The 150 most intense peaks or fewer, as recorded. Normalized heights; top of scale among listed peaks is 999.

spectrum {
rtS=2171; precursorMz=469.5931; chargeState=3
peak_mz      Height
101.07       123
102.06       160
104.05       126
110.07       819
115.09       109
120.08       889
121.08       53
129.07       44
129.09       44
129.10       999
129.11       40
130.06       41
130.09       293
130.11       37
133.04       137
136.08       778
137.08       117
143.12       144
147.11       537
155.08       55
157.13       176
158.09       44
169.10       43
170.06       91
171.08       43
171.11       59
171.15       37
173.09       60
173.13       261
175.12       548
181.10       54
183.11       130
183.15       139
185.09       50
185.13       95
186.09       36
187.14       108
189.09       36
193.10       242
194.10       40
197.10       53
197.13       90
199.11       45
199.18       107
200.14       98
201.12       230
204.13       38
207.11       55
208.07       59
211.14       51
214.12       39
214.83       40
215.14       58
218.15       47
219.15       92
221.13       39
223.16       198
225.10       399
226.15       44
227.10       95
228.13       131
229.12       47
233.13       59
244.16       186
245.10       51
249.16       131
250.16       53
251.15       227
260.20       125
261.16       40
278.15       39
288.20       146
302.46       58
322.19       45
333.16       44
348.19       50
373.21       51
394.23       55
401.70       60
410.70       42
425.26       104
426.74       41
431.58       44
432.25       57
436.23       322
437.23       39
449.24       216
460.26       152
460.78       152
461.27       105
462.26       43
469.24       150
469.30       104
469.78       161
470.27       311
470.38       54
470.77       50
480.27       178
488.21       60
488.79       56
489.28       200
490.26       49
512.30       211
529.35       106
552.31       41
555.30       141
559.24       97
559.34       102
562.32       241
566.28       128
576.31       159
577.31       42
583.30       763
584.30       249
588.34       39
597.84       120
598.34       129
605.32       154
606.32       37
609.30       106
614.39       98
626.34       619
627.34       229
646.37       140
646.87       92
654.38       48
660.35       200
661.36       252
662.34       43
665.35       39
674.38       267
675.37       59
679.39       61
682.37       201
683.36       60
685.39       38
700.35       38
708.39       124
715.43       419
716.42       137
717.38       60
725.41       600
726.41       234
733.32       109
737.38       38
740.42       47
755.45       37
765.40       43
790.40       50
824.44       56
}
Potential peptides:
#1 HLANFVVNSHIR (confident)
Modified residues: none
Formula: C63H99N21O16
Precursor error: -0.3 ppm
Intensity explained: 34%
Cleavages seen: 10 of 11
Species: Nasonia vitripennis
Neutral mass: 1405.757 Da
Assignments:
- imm. H, 110.07
- imm. F, 120.08
- imm. F M+1, 121.08
- imm. R, 129.11
- y1-NH3, 158.09
- y1, 175.12
- a2, 223.16
- b2, 251.15
- y2, 288.20
- b3, 322.19
- ANF internal, 333.16
- y3, 425.26
- b4, 436.23
- y4, 512.30
- a5, 555.30
- b5-NH3, 566.28
- b5, 583.30
- b5 M+1, 584.30
- y5-NH3, 609.30
- y5, 626.34
- y5 M+1, 627.34
- a6, 654.38
- b6-NH3, 665.35
- b6, 682.37
- y6-NH3, 708.39
- y6, 725.41
- y6 M+1, 726.41

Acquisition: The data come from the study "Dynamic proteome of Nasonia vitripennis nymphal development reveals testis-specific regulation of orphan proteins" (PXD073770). Source organism: Nasonia vitripennis. The digest was prepared with trypsin. Acquisition instrument: Q Exactive HF.